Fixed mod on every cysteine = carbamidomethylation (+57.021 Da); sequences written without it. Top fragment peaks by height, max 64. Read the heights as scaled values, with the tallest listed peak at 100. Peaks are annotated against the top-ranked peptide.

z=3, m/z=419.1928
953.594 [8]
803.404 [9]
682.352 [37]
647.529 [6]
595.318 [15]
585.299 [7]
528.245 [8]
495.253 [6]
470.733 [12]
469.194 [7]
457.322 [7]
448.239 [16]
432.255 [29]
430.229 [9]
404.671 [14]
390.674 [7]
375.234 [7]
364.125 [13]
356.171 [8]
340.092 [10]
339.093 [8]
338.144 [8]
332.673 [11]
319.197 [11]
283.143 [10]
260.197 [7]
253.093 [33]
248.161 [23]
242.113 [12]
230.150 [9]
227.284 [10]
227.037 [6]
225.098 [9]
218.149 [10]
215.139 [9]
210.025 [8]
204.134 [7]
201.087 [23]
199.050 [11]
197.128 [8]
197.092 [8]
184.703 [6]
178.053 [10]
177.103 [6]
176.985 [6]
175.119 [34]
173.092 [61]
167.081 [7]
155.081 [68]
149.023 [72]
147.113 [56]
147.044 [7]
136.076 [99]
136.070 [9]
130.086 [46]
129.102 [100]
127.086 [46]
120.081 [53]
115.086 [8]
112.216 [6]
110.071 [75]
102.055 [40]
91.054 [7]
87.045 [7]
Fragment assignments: 102.055 = imm. E | 110.071 = imm. H | 120.081 = imm. F | 129.102 = y1-H2O | 130.086 = y1-NH3 | 147.113 = y1 | 173.092 = a2 | 201.087 = b2 | 230.150 = y2-H2O | 248.161 = y2 | 319.197 = y3 | 338.144 = internal-AHE | 356.171 = internal-HFA | 404.671 = b7^2+ | 430.229 = y4-H2O | 448.239 = y4 | 469.194 = b8^2+ | 470.733 = y8^2+ | 528.245 = y9^2+ | 585.299 = y5 | 803.404 = y7
Best match: AEDHFAHEATK, probability 90%
Modifications: none
Chemical formula: C54H78N16O19
Calculated monoisotopic mass: 1254.5629 Da
Protein's organism: Rattus norvegicus
Observed mass: 1254.557 Da
Peptide ends: one end was not made by the enzyme

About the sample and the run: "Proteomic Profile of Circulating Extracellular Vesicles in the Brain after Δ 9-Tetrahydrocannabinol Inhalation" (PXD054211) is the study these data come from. In terms of species, the sample is from Rattus norvegicus. The sample: strain: Wistar; material: cerebrospinal fluid extracellular vesicles; extract: size-exclusion EV isolation, RIPA lysis, tryptic digest. Peptides were produced with trypsin as the protease. Acquisition was done on Q Exactive HF-X.